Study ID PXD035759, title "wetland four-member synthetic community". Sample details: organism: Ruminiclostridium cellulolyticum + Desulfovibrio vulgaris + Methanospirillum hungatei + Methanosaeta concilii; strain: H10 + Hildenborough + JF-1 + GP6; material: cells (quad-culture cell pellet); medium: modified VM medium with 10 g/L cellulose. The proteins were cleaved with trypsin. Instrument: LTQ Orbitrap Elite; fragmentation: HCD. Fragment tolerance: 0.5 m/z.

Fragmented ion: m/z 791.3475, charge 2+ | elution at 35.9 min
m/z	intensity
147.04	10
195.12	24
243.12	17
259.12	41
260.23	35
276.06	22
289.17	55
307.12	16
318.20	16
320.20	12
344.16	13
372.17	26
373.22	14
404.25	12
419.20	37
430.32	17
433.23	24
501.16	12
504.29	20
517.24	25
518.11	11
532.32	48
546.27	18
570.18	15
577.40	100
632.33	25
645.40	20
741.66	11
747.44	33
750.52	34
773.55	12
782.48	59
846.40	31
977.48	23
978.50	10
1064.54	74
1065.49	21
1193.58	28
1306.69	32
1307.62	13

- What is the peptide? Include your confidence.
  QM(ox)LESMVDDIDNR (almost certain, 99%)

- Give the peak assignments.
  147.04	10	?
195.12	24	?
243.12	17	?
259.12	41	b(2)-NH3
260.23	35	?
276.06	22	b(2)
289.17	55	y(2)
307.12	16	?
318.20	16	?
320.20	12	?
344.16	13	?
372.17	26	b(3)-NH3
373.22	14	?
404.25	12	y(3)
419.20	37	?
430.32	17	?
433.23	24	?
501.16	12	b(4)-NH3
504.29	20	?
517.24	25	y(4)
518.11	11	y(4) isotope
532.32	48	?
546.27	18	?
570.18	15	?
577.40	100	a(5)
632.33	25	y(5)
645.40	20	?
741.66	11	?
747.44	33	y(6)
750.52	34	?
773.55	12	?
782.48	59	precursor-H2O++
846.40	31	y(7)
977.48	23	y(8)
978.50	10	y(8) isotope
1064.54	74	y(9)
1065.49	21	b(9)
1193.58	28	y(10)
1306.69	32	y(11)
1307.62	13	y(11) isotope